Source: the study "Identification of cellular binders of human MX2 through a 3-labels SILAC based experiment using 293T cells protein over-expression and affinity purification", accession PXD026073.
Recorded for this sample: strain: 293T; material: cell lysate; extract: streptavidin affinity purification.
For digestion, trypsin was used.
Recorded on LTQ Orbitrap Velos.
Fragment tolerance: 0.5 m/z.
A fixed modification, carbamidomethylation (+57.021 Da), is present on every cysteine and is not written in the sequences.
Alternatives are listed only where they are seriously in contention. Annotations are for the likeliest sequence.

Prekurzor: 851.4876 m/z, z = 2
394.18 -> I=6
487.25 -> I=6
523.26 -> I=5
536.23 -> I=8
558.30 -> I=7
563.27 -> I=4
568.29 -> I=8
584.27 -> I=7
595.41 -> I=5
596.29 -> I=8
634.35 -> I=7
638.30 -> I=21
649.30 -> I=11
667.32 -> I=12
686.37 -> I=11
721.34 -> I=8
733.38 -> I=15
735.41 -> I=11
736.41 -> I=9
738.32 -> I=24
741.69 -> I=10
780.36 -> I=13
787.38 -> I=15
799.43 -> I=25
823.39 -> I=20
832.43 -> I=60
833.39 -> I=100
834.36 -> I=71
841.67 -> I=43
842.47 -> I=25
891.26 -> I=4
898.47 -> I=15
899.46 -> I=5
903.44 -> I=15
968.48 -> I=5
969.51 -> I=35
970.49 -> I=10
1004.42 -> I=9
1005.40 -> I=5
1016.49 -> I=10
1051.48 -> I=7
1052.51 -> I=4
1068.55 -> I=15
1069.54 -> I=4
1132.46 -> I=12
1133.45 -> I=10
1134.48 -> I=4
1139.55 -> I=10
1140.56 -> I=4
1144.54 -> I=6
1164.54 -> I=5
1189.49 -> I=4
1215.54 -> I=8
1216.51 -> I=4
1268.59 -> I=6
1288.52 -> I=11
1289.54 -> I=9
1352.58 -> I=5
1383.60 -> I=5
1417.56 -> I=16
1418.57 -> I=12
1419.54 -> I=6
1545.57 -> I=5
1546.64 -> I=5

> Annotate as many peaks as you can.
487.25: y4, 558.30: y5 +A, 686.37: y6 +Q, 799.43: y7 +L, 898.47: y8 +V, 969.51: y9 +A, 1068.55: y10 +V, 1139.55: y11 +A, 1268.59: y12 +E, 1383.60: y13 +D, 563.27: b5, 634.35: b6 +A, 733.38: b7 +V, 903.44: b9 +AV, 1016.49: b10 +L, 1144.54: b11 +Q, 1215.54: b12 +A, 1352.58: b13 +H, 1051.48: y10-NH3, 787.38: b8-NH3, 899.46: y8 isotope, 970.49: y9 isotope, 1052.51: y10-NH3 isotope, 1069.54: y10 isotope, 1140.56: y11 isotope, 1216.51: b12 isotope

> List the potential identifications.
{"SK(+4)VDEAVAVLQAHQAK(+4)": "99%"}

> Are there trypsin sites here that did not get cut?
Missed cleavages: none.

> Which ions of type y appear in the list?
y4, y5, y6, y7, y8, y9, y10, y11, y12 and y13.

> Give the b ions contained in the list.
b5, b6, b7, b9, b10, b11, b12 and b13.

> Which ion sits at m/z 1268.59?
The ion y12 accounts for m/z 1268.59: the last 12 residues (EAVAVLQAHQAK), charge 1+.